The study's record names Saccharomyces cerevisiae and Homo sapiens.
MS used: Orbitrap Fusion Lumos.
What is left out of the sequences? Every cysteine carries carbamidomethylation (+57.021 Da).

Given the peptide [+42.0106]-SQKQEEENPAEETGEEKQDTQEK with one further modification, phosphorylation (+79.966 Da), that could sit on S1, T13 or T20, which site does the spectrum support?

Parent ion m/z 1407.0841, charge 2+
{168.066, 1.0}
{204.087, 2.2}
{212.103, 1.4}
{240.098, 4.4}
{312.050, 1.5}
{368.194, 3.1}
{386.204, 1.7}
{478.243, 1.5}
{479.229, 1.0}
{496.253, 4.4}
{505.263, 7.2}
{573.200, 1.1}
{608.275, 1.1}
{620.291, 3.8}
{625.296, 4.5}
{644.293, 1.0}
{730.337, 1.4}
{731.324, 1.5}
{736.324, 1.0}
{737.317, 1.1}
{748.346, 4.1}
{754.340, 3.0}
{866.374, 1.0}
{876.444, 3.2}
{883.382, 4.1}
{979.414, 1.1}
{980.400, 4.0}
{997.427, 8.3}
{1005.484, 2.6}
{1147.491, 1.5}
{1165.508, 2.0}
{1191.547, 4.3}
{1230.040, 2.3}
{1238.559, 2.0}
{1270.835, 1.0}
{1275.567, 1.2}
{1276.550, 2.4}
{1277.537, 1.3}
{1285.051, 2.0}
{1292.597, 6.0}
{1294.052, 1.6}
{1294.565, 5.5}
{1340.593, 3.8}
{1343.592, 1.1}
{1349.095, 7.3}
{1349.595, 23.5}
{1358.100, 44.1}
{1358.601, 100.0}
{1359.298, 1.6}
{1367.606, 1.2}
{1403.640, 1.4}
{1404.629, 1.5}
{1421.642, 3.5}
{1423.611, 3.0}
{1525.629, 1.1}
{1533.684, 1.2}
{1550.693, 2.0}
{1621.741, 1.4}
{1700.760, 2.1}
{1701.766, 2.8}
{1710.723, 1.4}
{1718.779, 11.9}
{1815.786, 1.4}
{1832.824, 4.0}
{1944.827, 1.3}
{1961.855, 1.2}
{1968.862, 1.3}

The answer is S1, corresponding to [+42.0106]-S[+79.9663]QKQEEENPAEETGEEKQDTQEK. y11 at 1292.597, y15 at 1718.779 and y16 at 1832.824: consistent with S1, not with T13. There is a fit between y4 at 505.263, y11 at 1292.597 and y15 at 1718.779 and S1, and none between y4 at 505.263, y11 at 1292.597 and y15 at 1718.779 and T20.

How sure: 0.99
Identified fragments:
212.103  int(NP)
240.098  b2-H3PO4
368.194  b3-H3PO4
386.204  y3-H2O
496.253  b4-H3PO4
505.263  y4
620.291  y5
625.296  b5-H3PO4
730.337  y6-H2O
731.324  y6-NH3
748.346  y6
754.340  b6-H3PO4
876.444  y7
883.382  b7-H3PO4
997.427  b8-H3PO4
1005.484  y8
1165.508  b10-H3PO4
1191.547  y10
1230.040  y21-NH3^2
1238.559  y21^2
1275.567  y11-NH3
1285.051  b22-H3PO4^2
1292.597  y11
1294.052  y22-NH3^2
1294.565  b11-H3PO4
1358.100  precursor-H3PO4^2
1358.601  precursor-H3PO4^2 isotope
1403.640  y12-H2O
1404.629  y12-NH3
1421.642  y12
1423.611  b12-H3PO4
1533.684  y13-NH3
1550.693  y13
1621.741  y14
1700.760  y15-H2O
1701.766  y15-NH3
1710.723  b15-H3PO4
1718.779  y15
1815.786  y16-NH3
1832.824  y16
1944.827  y17-NH3
1961.855  y17